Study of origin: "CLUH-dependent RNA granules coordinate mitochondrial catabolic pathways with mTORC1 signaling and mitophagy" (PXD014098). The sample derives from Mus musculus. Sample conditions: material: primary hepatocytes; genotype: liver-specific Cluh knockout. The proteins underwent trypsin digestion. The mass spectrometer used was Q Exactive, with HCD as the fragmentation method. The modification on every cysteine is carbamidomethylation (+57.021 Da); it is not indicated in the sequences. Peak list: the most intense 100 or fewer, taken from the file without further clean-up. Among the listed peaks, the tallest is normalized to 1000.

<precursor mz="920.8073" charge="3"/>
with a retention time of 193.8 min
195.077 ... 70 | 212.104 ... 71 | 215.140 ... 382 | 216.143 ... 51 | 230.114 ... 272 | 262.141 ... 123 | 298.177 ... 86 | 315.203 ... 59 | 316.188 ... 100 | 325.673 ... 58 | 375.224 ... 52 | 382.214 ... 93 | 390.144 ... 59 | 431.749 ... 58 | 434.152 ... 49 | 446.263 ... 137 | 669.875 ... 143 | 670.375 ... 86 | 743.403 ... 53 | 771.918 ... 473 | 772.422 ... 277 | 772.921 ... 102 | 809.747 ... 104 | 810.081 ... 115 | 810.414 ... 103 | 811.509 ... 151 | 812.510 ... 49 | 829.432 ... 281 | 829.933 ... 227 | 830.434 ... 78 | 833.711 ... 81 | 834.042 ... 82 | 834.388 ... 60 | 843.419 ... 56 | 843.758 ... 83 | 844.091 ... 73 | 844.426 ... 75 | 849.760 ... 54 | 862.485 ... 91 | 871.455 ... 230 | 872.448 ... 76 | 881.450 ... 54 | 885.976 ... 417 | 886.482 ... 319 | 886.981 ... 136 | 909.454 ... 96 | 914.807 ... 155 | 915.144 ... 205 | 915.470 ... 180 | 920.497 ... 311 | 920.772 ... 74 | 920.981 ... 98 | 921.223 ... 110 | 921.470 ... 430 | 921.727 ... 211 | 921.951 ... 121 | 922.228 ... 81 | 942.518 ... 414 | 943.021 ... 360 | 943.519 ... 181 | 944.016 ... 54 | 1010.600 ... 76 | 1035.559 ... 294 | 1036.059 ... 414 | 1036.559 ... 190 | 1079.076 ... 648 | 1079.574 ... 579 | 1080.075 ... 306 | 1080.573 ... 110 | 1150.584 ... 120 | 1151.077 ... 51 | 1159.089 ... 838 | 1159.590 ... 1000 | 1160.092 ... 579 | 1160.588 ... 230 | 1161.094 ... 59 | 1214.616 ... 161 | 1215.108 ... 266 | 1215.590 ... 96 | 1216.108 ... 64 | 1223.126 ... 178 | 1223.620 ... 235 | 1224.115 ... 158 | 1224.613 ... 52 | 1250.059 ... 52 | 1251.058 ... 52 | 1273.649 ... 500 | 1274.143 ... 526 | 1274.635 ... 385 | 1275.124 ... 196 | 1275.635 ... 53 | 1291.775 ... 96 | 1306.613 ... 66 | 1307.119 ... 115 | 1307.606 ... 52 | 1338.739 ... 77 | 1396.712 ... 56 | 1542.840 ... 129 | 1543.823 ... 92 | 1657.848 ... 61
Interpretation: TLTQCSWLLDGFPRTLPQAEALDK
How sure: 0.99
Runners-up: none
PTMs: only the fixed ones; Molecular formula: C123H194N32O38S; Calculated mass: 2759.3953 Da; Matched intensity: 76%; Bond coverage: 15 of 23; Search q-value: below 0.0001; Source protein: GTP:AMP phosphotransferase AK3, mitochondrial (Ak3, Q9WTP7); Protein positions: 81-104; Species: Mus musculus; Precursor neutral mass: 2759.400 Da
Matched peaks:
| m/z | ion |
|---|---|
| 212.104 | internal TQ-H2O |
| 215.140 | b_2 |
| 216.143 | b_2 isotope |
| 230.114 | internal TQ |
| 262.141 | y_2 |
| 298.177 | b_3-H2O |
| 316.188 | b_3 |
| 375.224 | y_3 |
| 390.144 | internal TQC |
| 434.152 | internal CSW |
| 446.263 | y_4 |
| 669.875 | y_12++ |
| 670.375 | y_12++ isotope |
| 743.403 | y_13++ |
| 771.918 | y_14++ |
| 772.422 | y_14++ isotope |
| 772.921 | y_14++ 2nd isotope |
| 829.432 | y_15++ |
| 829.933 | y_15++ isotope |
| 830.434 | y_15++ 2nd isotope |
| 871.455 | y_8 |
| 885.976 | y_16++ |
| 886.482 | y_16++ isotope |
| 886.981 | y_16++ 2nd isotope |
| 914.807 | parent-H2O+++ |
| 915.144 | parent-H2O+++ isotope |
| 915.470 | parent-H2O+++ 2nd isotope |
| 942.518 | y_17++ |
| 943.021 | y_17++ isotope |
| 943.519 | y_17++ 2nd isotope |
| 944.016 | y_17++ 3rd isotope |
| 1035.559 | y_18++ |
| 1036.059 | y_18++ isotope |
| 1036.559 | y_18++ 2nd isotope |
| 1079.076 | y_19++ |
| 1079.574 | y_19++ isotope |
| 1080.075 | y_19++ 2nd isotope |
| 1080.573 | y_19++ 3rd isotope |
| 1150.584 | y_20-NH3++ |
| 1151.077 | y_20-NH3++ isotope |
| 1159.089 | y_20++ |
| 1159.590 | y_20++ isotope |
| 1160.092 | y_20++ 2nd isotope |
| 1160.588 | y_20++ 3rd isotope |
| 1214.616 | y_21-NH3++ |
| 1215.108 | y_21-NH3++ isotope |
| 1223.126 | y_21++ |
| 1223.620 | y_21++ isotope |
| 1224.115 | y_21++ 2nd isotope |
| 1224.613 | y_21++ 3rd isotope |
| 1273.649 | y_22++ |
| 1274.143 | y_22++ isotope |
| 1274.635 | y_22++ 2nd isotope |
| 1338.739 | y_12 |
| 1542.840 | y_14 |
| 1657.848 | y_15 |